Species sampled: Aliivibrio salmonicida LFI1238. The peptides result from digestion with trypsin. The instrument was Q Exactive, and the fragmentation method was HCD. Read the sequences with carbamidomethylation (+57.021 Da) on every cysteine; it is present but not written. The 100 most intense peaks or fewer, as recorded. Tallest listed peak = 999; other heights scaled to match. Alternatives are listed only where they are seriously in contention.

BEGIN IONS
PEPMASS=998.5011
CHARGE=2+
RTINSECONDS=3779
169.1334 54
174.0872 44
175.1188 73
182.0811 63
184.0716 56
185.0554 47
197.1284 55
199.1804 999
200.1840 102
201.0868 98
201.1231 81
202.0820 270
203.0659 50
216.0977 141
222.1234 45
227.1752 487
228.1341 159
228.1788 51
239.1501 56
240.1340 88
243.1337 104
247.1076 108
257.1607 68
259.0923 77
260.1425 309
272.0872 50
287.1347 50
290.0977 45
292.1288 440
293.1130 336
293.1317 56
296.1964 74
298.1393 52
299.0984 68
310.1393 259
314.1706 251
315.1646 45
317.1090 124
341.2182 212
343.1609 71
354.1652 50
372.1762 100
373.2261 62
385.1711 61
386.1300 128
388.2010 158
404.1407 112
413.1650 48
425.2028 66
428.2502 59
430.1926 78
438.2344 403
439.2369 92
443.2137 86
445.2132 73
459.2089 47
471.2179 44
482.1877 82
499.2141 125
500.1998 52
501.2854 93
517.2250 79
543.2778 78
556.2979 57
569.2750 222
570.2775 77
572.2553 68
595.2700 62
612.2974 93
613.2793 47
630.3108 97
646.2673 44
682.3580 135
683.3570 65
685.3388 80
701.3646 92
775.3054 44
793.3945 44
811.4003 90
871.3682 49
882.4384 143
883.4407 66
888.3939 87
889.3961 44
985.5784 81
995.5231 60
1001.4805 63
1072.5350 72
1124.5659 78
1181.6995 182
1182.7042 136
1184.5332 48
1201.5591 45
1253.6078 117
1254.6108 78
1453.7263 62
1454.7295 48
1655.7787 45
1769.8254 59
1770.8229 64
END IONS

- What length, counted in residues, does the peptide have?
  Residue count: 17.

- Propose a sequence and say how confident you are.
  * IINSDSIEEIAEIMKQY | 99%

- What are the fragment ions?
  174.0872: NS-CO internal
182.0811: y(1)
184.0716: NS-H2O internal
185.0554: SD-H2O internal
199.1804: a(2)
200.1840: a(2) iso1
201.0868: AE internal
201.1231: SI internal
202.0820: NS internal
203.0659: SD internal
227.1752: b(2)
228.1341: IN internal
228.1788: b(2) iso1
243.1337: IE internal
257.1607: KQ internal
259.0923: EE internal
260.1425: MK internal
272.0872: SDS-H2O internal
290.0977: SDS internal
292.1288: y(2)-H2O
293.1130: y(2)-NH3
293.1317: y(2)-H2O iso1
299.0984: NSD-H2O internal
310.1393: y(2)
314.1706: EIA internal
315.1646: INS internal
317.1090: NSD internal
341.2182: b(3)
354.1652: IEE-H2O internal
372.1762: IEE internal
373.2261: IMK internal
388.2010: MKQ internal
404.1407: NSDS internal
428.2502: b(4)
430.1926: INSD internal
438.2344: y(3)
439.2369: y(3) iso1
443.2137: EEIA internal
445.2132: AEIM internal
459.2089: SIEE internal
501.2854: IMKQ internal
543.2778: b(5)
569.2750: y(4)
570.2775: y(4) iso1
612.2974: b(6)-H2O
613.2793: b(6)-NH3
630.3108: b(6)
682.3580: y(5)
683.3570: y(5) iso1
793.3945: y(6)-H2O
811.4003: y(6)
882.4384: y(7)
883.4407: y(7) iso1
995.5231: y(8)
1001.4805: b(9)
1124.5659: y(9)
1253.6078: y(10)
1254.6108: y(10) iso1
1453.7263: y(12)
1454.7295: y(12) iso1
1655.7787: y(14)
1769.8254: y(15)
1770.8229: y(15) iso1